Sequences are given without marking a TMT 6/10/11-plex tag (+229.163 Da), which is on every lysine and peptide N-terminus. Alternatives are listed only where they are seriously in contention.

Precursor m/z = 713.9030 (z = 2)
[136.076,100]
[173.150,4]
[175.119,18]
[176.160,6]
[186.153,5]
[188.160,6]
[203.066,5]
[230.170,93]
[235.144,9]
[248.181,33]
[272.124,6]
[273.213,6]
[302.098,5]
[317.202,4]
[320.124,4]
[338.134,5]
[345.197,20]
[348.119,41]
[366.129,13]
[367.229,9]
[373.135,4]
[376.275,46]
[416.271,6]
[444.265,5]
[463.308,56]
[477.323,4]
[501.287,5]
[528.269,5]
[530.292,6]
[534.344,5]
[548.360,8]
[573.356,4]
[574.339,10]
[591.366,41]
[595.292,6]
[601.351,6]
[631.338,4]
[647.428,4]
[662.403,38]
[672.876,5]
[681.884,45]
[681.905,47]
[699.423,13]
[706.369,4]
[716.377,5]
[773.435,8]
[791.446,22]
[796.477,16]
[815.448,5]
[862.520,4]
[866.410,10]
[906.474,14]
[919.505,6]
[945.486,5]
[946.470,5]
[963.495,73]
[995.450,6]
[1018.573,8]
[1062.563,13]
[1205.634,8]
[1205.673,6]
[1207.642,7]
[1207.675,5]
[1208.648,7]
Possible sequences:
* M[Oxidation]STSQVATK	strong, 90%
PTMs: oxidation on M1; Theoretical neutral mass: 1425.7903 Da; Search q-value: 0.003
Ion assignments:
ion	m/z
y1+	376.28
y2+	477.32
y3+	548.36
y4+	647.43
y6+	862.52
b3-CH4SO+	501.29
b5-CH4SO+	716.38
b6-CH4SO+	815.45
precursor-CH4SO++	681.91
intact tag	230.17

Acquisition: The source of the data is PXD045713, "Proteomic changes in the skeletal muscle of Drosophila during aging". Species: Drosophila melanogaster. Experimental condition: run type: fraction series; strain: w1118; material: thorax (skeletal muscle), male; mixed conditions: age 1 week and 8 weeks; fraction: 15. The digest was prepared with trypsin. Fragmentation by HCD; spectra measured on Orbitrap Fusion.